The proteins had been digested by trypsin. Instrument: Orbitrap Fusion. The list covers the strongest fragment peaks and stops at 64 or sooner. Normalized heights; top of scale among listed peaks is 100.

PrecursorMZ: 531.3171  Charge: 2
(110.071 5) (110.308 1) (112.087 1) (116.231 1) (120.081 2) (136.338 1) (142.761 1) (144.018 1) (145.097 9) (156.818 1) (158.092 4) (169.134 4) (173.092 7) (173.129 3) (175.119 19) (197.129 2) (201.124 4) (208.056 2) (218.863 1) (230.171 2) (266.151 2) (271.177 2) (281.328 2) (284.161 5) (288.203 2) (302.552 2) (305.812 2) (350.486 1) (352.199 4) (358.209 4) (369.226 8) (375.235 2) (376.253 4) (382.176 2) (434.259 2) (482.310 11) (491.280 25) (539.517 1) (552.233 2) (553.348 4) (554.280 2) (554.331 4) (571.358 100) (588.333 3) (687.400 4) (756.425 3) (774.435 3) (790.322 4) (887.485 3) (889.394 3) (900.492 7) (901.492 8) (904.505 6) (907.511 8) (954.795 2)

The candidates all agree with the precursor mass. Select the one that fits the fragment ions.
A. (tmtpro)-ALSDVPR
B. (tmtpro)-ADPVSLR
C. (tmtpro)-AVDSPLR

B

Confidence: confident
Assignments: y5+ = 571.358, b2+ = 491.280, y1+ = 175.119, int. PVS = 284.161, y1-NH3+ = 158.092, y5-NH3+ = 554.331, y3-NH3+ = 358.209, int. SL = 201.124, y5-H2O+ = 553.348, b4+ = 687.400, b1+ = 376.253, int. PV-CO = 169.134, b5+ = 774.435, int. SL-CO = 173.129, b5-H2O+ = 756.425, b3+ = 588.333, int. PV = 197.129, y2+ = 288.203, y3+ = 375.235, y2-NH3+ = 271.177, int. PVS-H2O = 266.151, immonium R-NH3 = 112.087